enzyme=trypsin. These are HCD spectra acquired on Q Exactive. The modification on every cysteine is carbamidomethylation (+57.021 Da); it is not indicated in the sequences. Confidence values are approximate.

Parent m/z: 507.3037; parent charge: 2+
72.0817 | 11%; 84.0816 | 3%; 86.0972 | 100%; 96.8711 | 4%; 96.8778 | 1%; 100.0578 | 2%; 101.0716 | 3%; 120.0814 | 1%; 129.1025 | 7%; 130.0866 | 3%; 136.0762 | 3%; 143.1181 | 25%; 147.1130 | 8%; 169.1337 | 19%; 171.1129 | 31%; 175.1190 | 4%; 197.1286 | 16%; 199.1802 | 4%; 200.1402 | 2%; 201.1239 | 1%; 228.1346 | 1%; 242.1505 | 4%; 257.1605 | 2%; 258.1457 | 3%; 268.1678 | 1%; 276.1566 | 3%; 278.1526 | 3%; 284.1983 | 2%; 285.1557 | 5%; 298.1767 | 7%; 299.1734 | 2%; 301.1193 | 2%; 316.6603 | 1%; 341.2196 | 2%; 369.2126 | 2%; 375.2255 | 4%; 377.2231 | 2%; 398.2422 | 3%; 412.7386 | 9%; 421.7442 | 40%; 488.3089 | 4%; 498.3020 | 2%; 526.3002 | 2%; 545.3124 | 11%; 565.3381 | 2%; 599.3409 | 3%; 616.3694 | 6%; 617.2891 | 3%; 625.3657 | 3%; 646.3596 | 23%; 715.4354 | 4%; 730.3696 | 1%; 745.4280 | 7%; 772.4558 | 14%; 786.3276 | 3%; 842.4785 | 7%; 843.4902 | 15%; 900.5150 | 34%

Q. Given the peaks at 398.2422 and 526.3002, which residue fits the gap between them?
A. Here the gap is 128.0580, a match for glutamine (Q) with its residue mass of 128.0586.

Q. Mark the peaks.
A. y1+ +K at 147.1130 | y2+ +E at 276.1566 | y3+ +V at 375.2255 | y4+ +L at 488.3089 | y5+ +Q at 616.3694 | y6+ +V at 715.4354 | y7+ +G at 772.4558 | y8+ +A at 843.4902 | y9+ +G at 900.5150 | b2+ +IG at 171.1129 | b3+ +A at 242.1505 | b4+ +G at 299.1734 | b5+ +V at 398.2422 | b6+ +Q at 526.3002 | y1-H2O+ at 129.1025 | y1-NH3+ at 130.0866 | y2-H2O+ at 258.1457 | y5-NH3+ at 599.3409 | a2+ at 143.1181 | precursor-H2O++ at 498.3020 | int VQ-CO at 200.1402 | int VQ at 228.1346 | int GVQ at 285.1557 | int VQL at 341.2196 | immonium V at 72.0817 | immonium K-NH3 at 84.0816 | immonium L/I at 86.0972 | immonium Q at 101.0716

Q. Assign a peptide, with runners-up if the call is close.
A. IGAGVQLVEK
Estimated confidence: 0.99
Likely interfering peptide: AVPVTPAVMK/2 at m/z 506.80, with b3+ at 268.1678 | y2+ at 278.1526 | y3+ at 377.2231 | y5+ at 545.3124 | b6+ at 565.3381 | y6+ at 646.3596 | y7+ at 745.4280 | y8+ at 842.4785